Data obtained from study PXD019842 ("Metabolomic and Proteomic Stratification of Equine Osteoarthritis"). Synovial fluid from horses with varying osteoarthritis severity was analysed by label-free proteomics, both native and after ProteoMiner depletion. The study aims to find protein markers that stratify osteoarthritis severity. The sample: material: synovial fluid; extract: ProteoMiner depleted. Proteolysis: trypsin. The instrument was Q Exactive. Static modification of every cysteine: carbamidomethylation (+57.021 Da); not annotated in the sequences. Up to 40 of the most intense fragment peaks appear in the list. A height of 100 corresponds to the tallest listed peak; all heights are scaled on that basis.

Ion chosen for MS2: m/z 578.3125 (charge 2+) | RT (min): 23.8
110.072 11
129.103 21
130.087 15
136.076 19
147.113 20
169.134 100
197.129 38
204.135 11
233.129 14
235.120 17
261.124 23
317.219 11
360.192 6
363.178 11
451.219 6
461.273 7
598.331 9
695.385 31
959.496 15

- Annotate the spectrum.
    110.072 immonium H
  129.103 y1-H2O
  130.087 y1-NH3
  136.076 immonium Y
  147.113 y1
  169.134 a2
  197.129 b2
  235.120 int. PH
  360.192 b3
  363.178 int. PHQ
  461.273 y4
  598.331 y5
  695.385 y6
  959.496 y8

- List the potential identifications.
  1. PVYTPHQSVK (confident, 99%)

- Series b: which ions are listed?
  b2 and b3.

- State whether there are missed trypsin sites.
  There are none.

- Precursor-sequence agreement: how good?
  That is an error of +1.8 ppm, since the calculated m/z is 578.3115.

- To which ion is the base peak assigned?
  m/z 169.134 represents a2, namely the first 2 residues (PV), charge 1+, minus CO.